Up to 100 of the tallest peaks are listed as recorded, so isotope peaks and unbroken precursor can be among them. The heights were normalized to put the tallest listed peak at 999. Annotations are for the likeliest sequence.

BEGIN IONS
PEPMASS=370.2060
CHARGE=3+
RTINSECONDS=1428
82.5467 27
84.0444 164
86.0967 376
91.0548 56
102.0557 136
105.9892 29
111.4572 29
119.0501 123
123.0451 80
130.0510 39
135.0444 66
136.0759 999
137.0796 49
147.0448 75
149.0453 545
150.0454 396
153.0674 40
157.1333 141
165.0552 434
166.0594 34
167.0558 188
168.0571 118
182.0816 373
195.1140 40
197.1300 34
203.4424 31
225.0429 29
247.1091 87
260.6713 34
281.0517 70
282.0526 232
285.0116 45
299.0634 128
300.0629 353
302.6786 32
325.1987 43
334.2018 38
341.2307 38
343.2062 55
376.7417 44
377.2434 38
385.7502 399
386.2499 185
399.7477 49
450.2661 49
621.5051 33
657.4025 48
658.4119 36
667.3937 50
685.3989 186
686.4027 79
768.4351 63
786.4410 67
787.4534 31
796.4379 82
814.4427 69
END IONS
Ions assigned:
| m/z | ion |
|---|---|
| 182.0816 | y1+ |
| 341.2307 | b3+ |
| 685.3989 | b6+ |
| 343.2062 | b6++ |
| 399.7477 | b7++ |
| 667.3937 | b6-H2O+ |
| 334.2018 | b6-H2O++ |
| 157.1333 | a2+ |
| 657.4025 | a6+ |
| 84.0444 | imm(E-H2O) |
| 86.0967 | imm(L/I) |
| 102.0557 | imm(E) |
| 136.0759 | imm(Y) |
| 137.0796 | imm(Y) isotope |
| 658.4119 | a6+ isotope |
| 686.4027 | b6+ isotope |
Call: ALRKSEIEY
Confidence in the match: high
Other contenders: ASRKELLEY, very low
Chemical formula: C49H81N13O16
Intensity explained: 39%
Backbone bonds with an ion: 4 of 8

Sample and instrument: The sample was obtained from Homo sapiens. Sample details: strain: 721.221 B-lymphoblastoid cell line (monoallelic HLA); material: cells; genotype: HLA-B*15:02; treatment: no drug; extract: HLA class I-bound peptides (W6/32 immunoprecipitation, acid elution). No protease was used to prepare these peptides. Setup: Orbitrap Fusion, HCD.